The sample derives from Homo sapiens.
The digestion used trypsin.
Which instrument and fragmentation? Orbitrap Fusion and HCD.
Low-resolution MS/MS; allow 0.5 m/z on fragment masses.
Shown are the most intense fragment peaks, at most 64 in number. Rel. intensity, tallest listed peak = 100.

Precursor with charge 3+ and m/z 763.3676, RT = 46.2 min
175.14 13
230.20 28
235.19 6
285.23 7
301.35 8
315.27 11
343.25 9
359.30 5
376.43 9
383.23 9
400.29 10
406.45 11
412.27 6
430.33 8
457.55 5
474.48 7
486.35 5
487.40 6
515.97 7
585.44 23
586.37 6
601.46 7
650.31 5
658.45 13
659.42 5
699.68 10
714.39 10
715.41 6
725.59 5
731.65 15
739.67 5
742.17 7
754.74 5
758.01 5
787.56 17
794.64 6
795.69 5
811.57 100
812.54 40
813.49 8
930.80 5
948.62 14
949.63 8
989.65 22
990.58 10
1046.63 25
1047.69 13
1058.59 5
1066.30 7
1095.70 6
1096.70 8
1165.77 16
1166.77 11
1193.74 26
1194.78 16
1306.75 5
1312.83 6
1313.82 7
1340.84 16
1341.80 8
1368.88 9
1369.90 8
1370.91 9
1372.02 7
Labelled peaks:
175.14,y1
285.23,y2-H2O
343.25,b1
400.29,y3
406.45,y7++
430.33,b2
487.40,b3
585.44,y5
586.37,y5 13C
601.46,b5
650.31,y11++
658.45,b6
659.42,b6 13C
714.39,y6
715.41,y6 13C
739.67,b13++
787.56,b7
811.57,y7
812.54,y7 13C
948.62,y8
949.63,y8 13C
989.65,b9
990.58,b9 13C
1046.63,b10
1047.69,b10 13C
1095.70,y9
1193.74,b11
1194.78,b11 13C
1340.84,b12
1341.80,b12 13C
Ranked matches:
  [+229.1629]-LSGGGGESDGFFHPEGQPQR [99%]
Elemental formula: C96[13C]4H147N28[15N]O33
Calculated mass: 2287.0821 Da
Intensity explained: 63%
Bonds covered: 15 of 19
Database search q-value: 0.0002
Protein: RNA-binding protein 33 (RBM33, Q96EV2)
Protein positions: 990-1009
Taxon: Homo sapiens
Observed mass: 2287.081 Da
Stretches of unproven order: S8-D9, G16-Q17, P18-Q19